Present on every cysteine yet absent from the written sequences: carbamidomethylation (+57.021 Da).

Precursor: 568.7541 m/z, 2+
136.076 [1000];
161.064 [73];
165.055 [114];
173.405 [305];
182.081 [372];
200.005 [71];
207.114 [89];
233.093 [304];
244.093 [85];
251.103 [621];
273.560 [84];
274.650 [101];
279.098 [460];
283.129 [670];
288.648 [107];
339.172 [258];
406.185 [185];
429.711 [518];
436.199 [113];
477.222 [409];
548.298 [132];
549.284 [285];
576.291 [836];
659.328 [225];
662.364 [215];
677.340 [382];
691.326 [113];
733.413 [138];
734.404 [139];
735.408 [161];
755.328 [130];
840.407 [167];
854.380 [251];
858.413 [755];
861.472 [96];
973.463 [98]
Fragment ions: immonium Y (136.076), internal PNGHAV (576.291), y8 (858.413), y2 (283.129), a2 (251.103), y8^2 (429.711), b2 (279.098), internal PNGHA (477.222), y1 (182.081), b8 (854.380), internal PNGH (406.185), y8-18 (840.407)
Plausible peptides: {"YDPNGHAVTY": "60%"}
Precursor neutral mass: 1135.494 Da

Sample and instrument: The sample was obtained from Ferrimicrobium acidiphilum DSM 19497. Conditions of this sample: strain: DSM 19497; material: cells. Cleavage enzyme: trypsin. Mass spectrometer Orbitrap Fusion, fragmentation HCD.